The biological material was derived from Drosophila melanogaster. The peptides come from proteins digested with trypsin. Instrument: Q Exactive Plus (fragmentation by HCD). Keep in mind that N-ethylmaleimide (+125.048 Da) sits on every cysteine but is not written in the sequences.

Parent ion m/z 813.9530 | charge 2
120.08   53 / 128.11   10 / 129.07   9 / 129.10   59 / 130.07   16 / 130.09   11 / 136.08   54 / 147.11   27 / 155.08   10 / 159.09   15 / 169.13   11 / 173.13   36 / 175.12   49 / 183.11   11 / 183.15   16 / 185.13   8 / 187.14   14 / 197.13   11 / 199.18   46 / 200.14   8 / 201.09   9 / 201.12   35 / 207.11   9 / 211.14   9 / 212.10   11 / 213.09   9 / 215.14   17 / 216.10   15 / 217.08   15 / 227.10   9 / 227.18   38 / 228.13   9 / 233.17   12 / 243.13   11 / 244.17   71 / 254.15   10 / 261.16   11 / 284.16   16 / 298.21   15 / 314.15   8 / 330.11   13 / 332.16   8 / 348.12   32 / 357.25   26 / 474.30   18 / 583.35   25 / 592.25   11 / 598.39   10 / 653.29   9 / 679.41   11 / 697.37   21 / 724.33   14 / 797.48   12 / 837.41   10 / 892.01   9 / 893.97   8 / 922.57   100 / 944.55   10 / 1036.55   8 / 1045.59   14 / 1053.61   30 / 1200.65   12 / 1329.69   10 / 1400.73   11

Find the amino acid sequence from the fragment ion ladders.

Neutral precursor mass: 1625.891 Da, from m/z 813.9530 at charge 2+.

y-ion ladder, read starting at the C-terminus, from H2O plus a proton (19.018):
y1 147.11: +128.09 = K
y2 244.17: +97.06 = P
y3 357.25: +113.08 = L/I
y5 598.39: +241.14 = tentatively L/I + Q, order unknown
y ion 922.57: +324.18 = residues not identified by this step
y ion 1053.61: +131.04 = M
y ion 1200.65: +147.04 = M(+15.99)
y ion 1329.69: +129.04 = E
y ion 1400.73: +71.04 = A
MH+ exceeds the last y ion by 226.17, corresponding to perhaps L/I + L/I

b series, read from the N-terminus, beginning at a proton (1.007):
b2 227.18: +226.17 = perhaps L/I + L/I
b3 298.21: +71.03 = A

Combined: [226.17]AEM[Oxidation]M[324.18][241.14]LPK. These steps give only the mass of each gap. Each L may be isoleucine.

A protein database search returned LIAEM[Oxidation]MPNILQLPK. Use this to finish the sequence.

LI weighs 226.168, for the gap of 226.17.
PNI weighs 324.180, for the gap of 324.18.
LQ weighs 241.143, for the gap of 241.14.
Peptide mass: 1625.888 Da (calculated).

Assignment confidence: 95%
Ion assignments:
147.11 y1+
244.17 y2+
357.25 y3+
598.39 y5+
922.57 y8+
1053.61 y9+
1200.65 y10+
1329.69 y11+
1400.73 y12+
227.18 b2+
298.21 b3+
129.10 y1-H2O+
130.09 y1-NH3+
199.18 a2+
330.11 internal AEM[Oxidation]-H2O
348.12 internal AEM[Oxidation]
679.41 internal PNILQL